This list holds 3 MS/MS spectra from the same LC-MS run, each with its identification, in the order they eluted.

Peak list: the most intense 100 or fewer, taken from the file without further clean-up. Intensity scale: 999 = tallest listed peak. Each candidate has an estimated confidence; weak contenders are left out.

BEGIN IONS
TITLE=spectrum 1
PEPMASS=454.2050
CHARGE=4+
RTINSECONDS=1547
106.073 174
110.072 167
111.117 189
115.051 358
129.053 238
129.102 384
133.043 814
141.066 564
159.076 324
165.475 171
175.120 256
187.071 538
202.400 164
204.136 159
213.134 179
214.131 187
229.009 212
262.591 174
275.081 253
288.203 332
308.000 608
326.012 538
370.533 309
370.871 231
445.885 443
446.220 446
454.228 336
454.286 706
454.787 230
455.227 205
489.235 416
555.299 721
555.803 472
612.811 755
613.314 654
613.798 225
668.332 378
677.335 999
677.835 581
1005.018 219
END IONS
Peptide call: GGC(cam)GEEDGRVGGGNSHLR
Confidence: fairly confident
Other possibilities: n/a
Fragment annotation:
110.072  imm(H)
115.051  b2
133.043  imm(C(cam))
175.120  y1
213.134  y3^2
275.081  b3
288.203  y2
370.533  y11^3
370.871  y11^3 iso1
555.299  y11^2
555.803  y11^2 iso1
612.811  y12^2
613.314  y12^2 iso1
668.332  y13-H2O^2
677.335  y13^2
677.835  y13^2 iso1

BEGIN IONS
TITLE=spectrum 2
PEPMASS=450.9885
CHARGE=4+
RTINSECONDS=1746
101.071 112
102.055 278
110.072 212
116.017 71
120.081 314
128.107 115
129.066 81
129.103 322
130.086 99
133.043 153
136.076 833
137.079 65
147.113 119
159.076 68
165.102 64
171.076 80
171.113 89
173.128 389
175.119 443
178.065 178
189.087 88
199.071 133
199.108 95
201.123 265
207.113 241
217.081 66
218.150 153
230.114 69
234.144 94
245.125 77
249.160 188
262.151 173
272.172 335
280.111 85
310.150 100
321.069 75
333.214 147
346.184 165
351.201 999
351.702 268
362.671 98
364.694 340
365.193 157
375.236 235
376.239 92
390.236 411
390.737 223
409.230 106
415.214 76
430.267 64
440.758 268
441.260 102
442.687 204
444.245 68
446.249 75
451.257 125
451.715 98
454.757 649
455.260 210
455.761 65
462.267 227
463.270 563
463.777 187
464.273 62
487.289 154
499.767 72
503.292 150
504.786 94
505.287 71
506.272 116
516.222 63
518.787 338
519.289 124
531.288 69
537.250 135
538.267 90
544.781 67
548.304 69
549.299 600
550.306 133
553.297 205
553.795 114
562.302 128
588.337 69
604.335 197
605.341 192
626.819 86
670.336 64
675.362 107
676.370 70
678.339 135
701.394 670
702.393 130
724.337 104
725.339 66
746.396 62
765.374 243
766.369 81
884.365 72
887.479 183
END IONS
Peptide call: RRPLAANEQSESSLSR
Confidence: confident
Other possibilities: n/a
Fragment annotation:
101.071  imm(Q)
102.055  imm(E)
175.119  y1
245.125  y2-NH3
262.151  y2
333.214  b6^2
375.236  y3
376.239  y3 iso1
390.236  b7^2
390.737  b7^2 iso1
454.757  b8^2
455.260  b8^2 iso1
455.761  b8^2 iso2
462.267  y4
518.787  b9^2
519.289  b9^2 iso1
531.288  y5-H2O
549.299  y5
550.306  y5 iso1
553.297  b10-H2O^2
553.795  b10-H2O^2 iso1
562.302  b10^2
626.819  b11^2
670.336  b12^2
678.339  y6
765.374  y7

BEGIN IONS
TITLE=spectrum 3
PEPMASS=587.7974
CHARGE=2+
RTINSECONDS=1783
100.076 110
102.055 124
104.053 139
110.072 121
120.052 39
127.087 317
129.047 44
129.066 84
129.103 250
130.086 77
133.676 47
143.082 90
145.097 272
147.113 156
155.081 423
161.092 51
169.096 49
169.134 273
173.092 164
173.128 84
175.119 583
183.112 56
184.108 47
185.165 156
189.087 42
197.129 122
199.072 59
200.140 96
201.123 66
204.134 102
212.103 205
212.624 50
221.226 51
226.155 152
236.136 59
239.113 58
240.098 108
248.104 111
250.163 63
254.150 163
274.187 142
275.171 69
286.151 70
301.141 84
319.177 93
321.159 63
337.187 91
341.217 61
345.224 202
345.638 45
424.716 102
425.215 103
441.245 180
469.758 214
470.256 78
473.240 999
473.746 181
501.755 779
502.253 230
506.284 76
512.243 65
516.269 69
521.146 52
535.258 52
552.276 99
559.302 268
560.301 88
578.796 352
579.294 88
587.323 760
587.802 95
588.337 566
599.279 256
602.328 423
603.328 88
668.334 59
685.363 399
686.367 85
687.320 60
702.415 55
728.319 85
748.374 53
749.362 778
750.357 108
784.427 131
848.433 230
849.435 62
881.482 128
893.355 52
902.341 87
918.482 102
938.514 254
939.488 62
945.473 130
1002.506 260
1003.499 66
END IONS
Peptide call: ATGPVM(ox)EQAVR
Confidence: confident
Other possibilities: n/a
Fragment annotation:
102.055  imm(E)
104.053  imm(M)
145.097  a2
155.081  b2-H2O
169.134  int PV-CO
173.092  b2
175.119  y1
197.129  int PV
212.103  b3-H2O
254.150  int GPV
274.187  y2
345.224  y3
424.716  y7^2
425.215  y7^2 iso1
441.245  y8-CH4SO^2
469.758  y9-CH4SO^2
470.256  y9-CH4SO^2 iso1
473.240  y8^2
501.755  y9^2
502.253  y9^2 iso1
552.276  y10^2
578.796  p-H2O^2
579.294  p-H2O^2 iso1
602.328  y5
603.328  y5 iso1
685.363  y6-CH4SO
686.367  y6-CH4SO iso1
749.362  y6
784.427  y7-CH4SO
848.433  y7
849.435  y7 iso1
881.482  y8-CH4SO
945.473  y8
1002.506  y9

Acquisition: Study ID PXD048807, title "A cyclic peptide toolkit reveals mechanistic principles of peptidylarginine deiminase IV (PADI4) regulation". The sample was prepared from Mus musculus. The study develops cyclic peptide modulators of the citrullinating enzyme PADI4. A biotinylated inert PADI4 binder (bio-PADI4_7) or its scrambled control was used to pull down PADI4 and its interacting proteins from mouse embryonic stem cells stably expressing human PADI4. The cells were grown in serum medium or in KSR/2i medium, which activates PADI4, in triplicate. Experimental condition: strain: E14 mouse embryonic stem cells; material: cell lysate; genotype: stable expression of human PADI4; extract: cyclic peptide pull-down. Cleavage enzyme: trypsin. The measurements used Q Exactive as the mass spectrometer and HCD for fragmentation.